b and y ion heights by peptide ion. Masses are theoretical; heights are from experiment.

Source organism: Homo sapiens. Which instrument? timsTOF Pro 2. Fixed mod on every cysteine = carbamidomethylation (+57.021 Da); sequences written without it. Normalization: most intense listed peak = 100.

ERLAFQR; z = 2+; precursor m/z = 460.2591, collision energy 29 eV
x 286.151 rel 52 label b2, x 303.178 rel 36 label y2, x 399.235 rel 47 label b3, x 450.246 rel 45 label y3
x 470.272 rel 16 label b4, x 521.283 rel 62 label y4, x 617.341 rel 100 label b5, x 634.367 rel 44 label y5
x 745.399 rel 30 label b6

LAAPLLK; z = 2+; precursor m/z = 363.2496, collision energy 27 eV
x 256.166 rel 77 label b3, x 260.197 rel 65 label y2, x 373.281 rel 21 label y3, x 470.334 rel 51 label y4
x 541.371 rel 100 label y5, x 612.408 rel 46 label y6

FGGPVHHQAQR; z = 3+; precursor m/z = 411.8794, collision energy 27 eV
x 205.097 rel 13 label b2, x 303.178 rel 24 label y2, x 320.170 rel 22 label y5^2, x 374.215 rel 15 label y3
x 388.699 rel 25 label y6^2, x 430.712 rel 5 label b8^2, x 438.233 rel 13 label y7^2, x 466.230 rel 3 label b9^2
x 486.760 rel 19 label y8^2, x 502.273 rel 60 label y4, x 515.271 rel 7 label y9^2, x 543.781 rel 5 label y10^2
x 595.299 rel 12 label b6, x 639.332 rel 100 label y5, x 776.391 rel 46 label y6, x 875.459 rel 14 label y7
x 931.453 rel 6 label b9

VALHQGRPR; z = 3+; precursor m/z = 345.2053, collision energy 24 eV
x 243.151 rel 12 label y4^2, x 272.172 rel 31 label y2, x 375.710 rel 100 label y6^2, x 428.273 rel 51 label y3
x 432.252 rel 34 label y7^2, x 467.770 rel 26 label y8^2, x 485.294 rel 77 label y4, x 613.353 rel 61 label y5
x 750.412 rel 29 label y6

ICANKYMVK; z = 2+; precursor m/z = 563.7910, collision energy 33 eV
x 246.181 rel 38 label y2, x 274.122 rel 45 label b2, x 345.159 rel 42 label b3, x 377.222 rel 64 label y3
x 540.285 rel 100 label y4, x 587.297 rel 58 label b5, x 668.380 rel 80 label y5, x 750.360 rel 57 label b6
x 782.423 rel 33 label y6, x 853.460 rel 72 label y7, x 881.401 rel 43 label b7, x 1013.491 rel 53 label y8

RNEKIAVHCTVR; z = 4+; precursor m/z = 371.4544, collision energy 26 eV
x 271.151 rel 59 label b2, x 274.187 rel 28 label y2, x 336.666 rel 70 label y5^2, x 375.235 rel 100 label y3
x 400.194 rel 40 label b3, x 406.243 rel 23 label b7^2, x 528.289 rel 79 label b4, x 535.266 rel 100 label y4
x 542.308 rel 24 label y9^2, x 554.788 rel 44 label b9^2, x 641.373 rel 26 label b5, x 672.325 rel 36 label y5
x 771.393 rel 42 label y6, x 842.430 rel 12 label y7, x 955.514 rel 23 label y8

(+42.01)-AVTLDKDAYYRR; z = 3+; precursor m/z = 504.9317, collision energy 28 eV
x 314.171 rel 29 label b3, x 329.177 rel 27 label y4^2, x 364.696 rel 70 label y5^2, x 422.209 rel 7 label y6^2
x 486.257 rel 100 label y7^2, x 494.283 rel 17 label y3, x 510.256 rel 18 label b9^2, x 543.770 rel 85 label y8^2
x 600.312 rel 68 label y9^2, x 650.836 rel 64 label y10^2, x 657.347 rel 19 label y4, x 700.370 rel 8 label y11^2
x 728.384 rel 7 label y5, x 843.411 rel 16 label y6, x 1182.568 rel 23 label b10